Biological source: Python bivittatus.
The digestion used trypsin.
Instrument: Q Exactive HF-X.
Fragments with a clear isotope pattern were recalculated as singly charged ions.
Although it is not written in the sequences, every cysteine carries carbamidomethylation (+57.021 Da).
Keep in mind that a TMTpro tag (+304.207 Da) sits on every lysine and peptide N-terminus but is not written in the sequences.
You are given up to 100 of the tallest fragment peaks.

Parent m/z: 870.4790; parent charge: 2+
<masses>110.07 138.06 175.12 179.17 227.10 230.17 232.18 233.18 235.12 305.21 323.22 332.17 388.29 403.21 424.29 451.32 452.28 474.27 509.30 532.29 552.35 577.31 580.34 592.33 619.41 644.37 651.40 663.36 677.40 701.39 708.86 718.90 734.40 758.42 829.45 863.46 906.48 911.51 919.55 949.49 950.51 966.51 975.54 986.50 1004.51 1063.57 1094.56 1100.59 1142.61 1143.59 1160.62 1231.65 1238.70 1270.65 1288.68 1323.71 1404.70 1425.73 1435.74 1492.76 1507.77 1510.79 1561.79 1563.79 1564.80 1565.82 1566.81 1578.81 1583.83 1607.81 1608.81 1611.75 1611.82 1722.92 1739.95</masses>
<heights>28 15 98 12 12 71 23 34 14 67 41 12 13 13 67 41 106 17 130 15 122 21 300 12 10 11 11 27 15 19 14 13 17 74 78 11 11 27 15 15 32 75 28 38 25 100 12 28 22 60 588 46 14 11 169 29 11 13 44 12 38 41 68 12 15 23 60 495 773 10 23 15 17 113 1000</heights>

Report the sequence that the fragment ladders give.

The neutral mass is 1738.943 Da for the 2+ precursor at m/z 870.4790.

y ions in order from the C-terminus, measured from water plus a proton (19.018):
y1 175.12: +156.10 = R
y? 474.27: +299.15 = a gap (could be L/I + W, in either order)
y? 644.37: +170.10 = a gap (could be A + V, or G + L/I, in either order)
y? 701.39: +57.02 = G
y? 758.42: +57.03 = G
y? 829.45: +71.03 = A
y? 966.51: +137.06 = H
y? 1063.57: +97.06 = P
y? 1160.62: +97.05 = P
y? 1231.65: +71.03 = A
y? 1288.68: +57.03 = G
Whole peptide (MH+) minus the last y ion: 451.27 = F with the terminal +304.21

b series, N-terminal residue first, counted from a proton (1.007):
b1 452.28: +451.27 = F with the terminal +304.21
b2 509.30: +57.02 = G
b3 580.34: +71.04 = A
b4 677.40: +97.06 = P
b6 911.51: +234.11 = a gap (could be A + Y, or F + S, or H + P, in either order)
b? 1323.71: +412.20 = a gap of unknown composition
Spacing between the final b ion and MH+ minus water: 398.23 = a gap of unknown composition

From b 1323.71, y 474.27 and the neutral mass: 57.02 = G
From b 1323.71, y 175.12 and the neutral mass: 242.13 = a gap (could be E + L/I, in either order)

These singly charged ions give only part of the sequence: FGAPPHAGG(170.10 Da)G(242.13 Da)R.

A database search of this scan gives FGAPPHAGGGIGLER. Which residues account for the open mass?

GI weighs 170.106, for the gap of 170.10.
LE weighs 242.127, for the gap of 242.13.
Whole peptide: calculated 1738.944 Da, measured 1738.943.

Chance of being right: 99%
Explained peaks: 110.07 = Imm-H; 175.12 = y1; 305.21 = tag ion; 332.17 = internal PPH; 403.21 = internal APPH; 424.29 = a1; 452.28 = b1; 474.27 = y4; 509.30 = b2; 532.29 = y11++; 552.35 = a3; 577.31 = b10++; 580.34 = b3; 644.37 = y6; 677.40 = b4; 701.39 = y7; 718.90 = b13++; 758.42 = y8; 829.45 = y9; 911.51 = b6; 949.49 = y10-NH3; 966.51 = y10; 1063.57 = y11; 1142.61 = y12-H2O; 1143.59 = y12-NH3; 1160.62 = y12; 1231.65 = y13; 1288.68 = y14; 1323.71 = b12; 1739.95 = parent